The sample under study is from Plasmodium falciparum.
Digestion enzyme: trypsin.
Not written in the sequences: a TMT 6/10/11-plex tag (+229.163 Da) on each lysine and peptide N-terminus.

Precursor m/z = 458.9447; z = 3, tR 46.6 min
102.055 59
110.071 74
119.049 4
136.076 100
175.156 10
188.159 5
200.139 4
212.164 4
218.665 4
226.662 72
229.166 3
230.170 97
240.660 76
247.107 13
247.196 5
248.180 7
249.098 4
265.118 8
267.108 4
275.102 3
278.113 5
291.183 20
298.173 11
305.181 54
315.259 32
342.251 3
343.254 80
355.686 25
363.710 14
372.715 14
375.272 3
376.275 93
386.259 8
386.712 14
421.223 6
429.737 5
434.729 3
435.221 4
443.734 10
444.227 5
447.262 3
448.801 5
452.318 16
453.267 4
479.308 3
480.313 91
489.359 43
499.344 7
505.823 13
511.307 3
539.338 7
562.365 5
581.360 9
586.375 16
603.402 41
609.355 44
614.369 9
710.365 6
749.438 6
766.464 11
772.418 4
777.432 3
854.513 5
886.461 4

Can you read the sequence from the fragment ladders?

A precursor at m/z 458.9447 with charge 3+ means a neutral mass of 1373.812 Da.

The y series is read from the C-terminus and starts from water plus a proton (19.018):
y1 376.275: +357.257 = K(+229.16)
y2 489.359: +113.084 = L/I
y3 603.402: +114.043 = N
y4 766.464: +163.062 = Y
Remaining mass between the last y ion and MH+: 608.36 = a stretch of undetermined residues

b ions in order from the N-terminus, measured from a proton (1.007):
b1 343.254: +342.247 = L/I with the terminal +229.16
b2 480.313: +137.059 = H
b3 609.355: +129.042 = E
b4 772.418: +163.063 = Y
b5 886.461: +114.043 = N
Taking water and the last b ion from MH+ leaves 470.35 = possibly K(+229.16) + L/I

With a calculated mass of 1373.807 Da, IHEYNLK is the matched peptide. The steps do not tell L from I, so the letters chosen there are not shown by the ladders.

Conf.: near certain
Fragment matches:
imm(E): 102.055
imm(H): 110.071
imm(Y): 136.076
whole tag: 230.170
b2++: 240.660
int HE-H2O: 249.098
int HE: 267.108
int YN: 278.113
b3++: 305.181
a1: 315.259
b1: 343.254
y1: 376.275
b4++: 386.712
b5-H2O++: 434.729
b5-NH3++: 435.221
b5++: 443.734
a2: 452.318
precursor-NH3+++: 453.267
b2: 480.313
y2: 489.359
a3: 581.360
y3-NH3: 586.375
y3: 603.402
b3: 609.355
y4-NH3: 749.438
y4: 766.464
b4: 772.418
b5: 886.461